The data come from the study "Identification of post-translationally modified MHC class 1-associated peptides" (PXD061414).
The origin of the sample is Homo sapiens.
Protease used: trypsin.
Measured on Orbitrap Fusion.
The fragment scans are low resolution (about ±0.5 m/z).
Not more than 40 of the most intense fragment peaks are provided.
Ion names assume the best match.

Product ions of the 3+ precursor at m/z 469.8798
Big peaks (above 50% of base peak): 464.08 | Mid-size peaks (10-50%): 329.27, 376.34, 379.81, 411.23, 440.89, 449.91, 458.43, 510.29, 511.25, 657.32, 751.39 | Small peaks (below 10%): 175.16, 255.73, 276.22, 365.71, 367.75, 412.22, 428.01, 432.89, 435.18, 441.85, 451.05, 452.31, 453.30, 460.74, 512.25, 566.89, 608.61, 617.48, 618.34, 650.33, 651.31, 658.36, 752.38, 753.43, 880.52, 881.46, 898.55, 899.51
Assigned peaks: 175.16 (y1 +R) | 276.22 (y2 +T) | 650.33 (y5 +D(-h2o)NY) | 751.39 (y6 +T) | 376.34 (y6^2) | 898.55 (y7 +F) | 449.91 (y7^2) | 411.23 (b4) | 510.29 (b5 +V) | 255.73 (b5^2) | 657.32 (b6 +F) | 329.27 (b6^2) | 379.81 (b7^2 +T) | 566.89 (b10^2 +D(-h2o)NY) | 617.48 (b11^2 +T) | 880.52 (y7-H2O) | 440.89 (y7-H2O^2) | 464.08 (parent-H2O^3) | 412.22 (b4 isotope) | 511.25 (b5 isotope) | 651.31 (y5 isotope) | 658.36 (b6 isotope) | 752.38 (y6 isotope) | 899.51 (y7 isotope)
Best candidate: HSDAVFTD(-h2o)NYTR
Confidence: likely
Alternative assignments: HSDAVFT(-h2o)DNYTR [long shot]
Positional isomers that this scan does not fully resolve.
From protein: VIP peptides (VIP, P01282); Position in protein: 125-136; Measured neutral mass: 1406.618 Da